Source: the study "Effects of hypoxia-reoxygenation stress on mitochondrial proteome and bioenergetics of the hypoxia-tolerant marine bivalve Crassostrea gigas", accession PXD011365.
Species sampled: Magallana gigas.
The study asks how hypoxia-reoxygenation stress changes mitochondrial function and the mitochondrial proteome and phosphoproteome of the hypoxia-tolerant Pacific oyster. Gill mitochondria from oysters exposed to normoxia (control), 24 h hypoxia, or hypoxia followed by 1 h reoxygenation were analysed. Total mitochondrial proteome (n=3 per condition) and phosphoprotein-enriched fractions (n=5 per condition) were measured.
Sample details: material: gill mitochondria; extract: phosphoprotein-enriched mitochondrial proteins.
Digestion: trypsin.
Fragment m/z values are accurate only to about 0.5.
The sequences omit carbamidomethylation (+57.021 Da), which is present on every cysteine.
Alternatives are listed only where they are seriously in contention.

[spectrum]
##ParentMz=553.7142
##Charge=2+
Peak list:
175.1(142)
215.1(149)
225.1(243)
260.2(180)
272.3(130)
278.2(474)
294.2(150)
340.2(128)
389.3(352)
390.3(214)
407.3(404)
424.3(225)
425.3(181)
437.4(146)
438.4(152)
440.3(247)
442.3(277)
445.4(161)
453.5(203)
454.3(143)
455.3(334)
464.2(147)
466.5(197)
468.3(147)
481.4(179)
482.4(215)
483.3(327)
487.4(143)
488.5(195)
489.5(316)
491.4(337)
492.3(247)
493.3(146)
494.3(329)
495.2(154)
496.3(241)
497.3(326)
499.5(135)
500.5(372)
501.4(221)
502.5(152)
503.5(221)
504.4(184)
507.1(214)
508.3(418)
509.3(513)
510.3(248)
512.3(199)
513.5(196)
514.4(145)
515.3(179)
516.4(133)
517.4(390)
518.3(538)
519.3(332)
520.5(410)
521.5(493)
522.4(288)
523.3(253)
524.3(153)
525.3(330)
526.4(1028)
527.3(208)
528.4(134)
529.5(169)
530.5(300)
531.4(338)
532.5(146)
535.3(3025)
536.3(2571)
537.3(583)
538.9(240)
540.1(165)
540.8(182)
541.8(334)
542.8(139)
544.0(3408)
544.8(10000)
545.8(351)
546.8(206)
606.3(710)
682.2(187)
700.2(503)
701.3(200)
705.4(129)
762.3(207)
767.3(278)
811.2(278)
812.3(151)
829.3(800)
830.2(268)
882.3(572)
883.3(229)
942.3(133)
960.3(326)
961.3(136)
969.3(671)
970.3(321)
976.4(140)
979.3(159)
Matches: {"HSDMNDEMK": "99%"}
Calculated monoisotopic mass: 1105.4168 Da; Mass error: -2.7 ppm; Matched intensity: 36%; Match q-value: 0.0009; Observed mass: 1105.414 Da; Residues whose order the peaks leave open: M4-D6
Fragment ions: b2 225.1 | y2 278.2 | y3-18 389.3 | y3 407.3 | prec-18^2 544.8 | b6 700.2 | b6 13C 701.3 | y6 767.3 | b7-18 811.2 | b7 829.3 | b7 13C 830.2 | y7 882.3 | y7 13C 883.3 | b8 960.3 | b8 13C 961.3 | y8 969.3 | y8 13C 970.3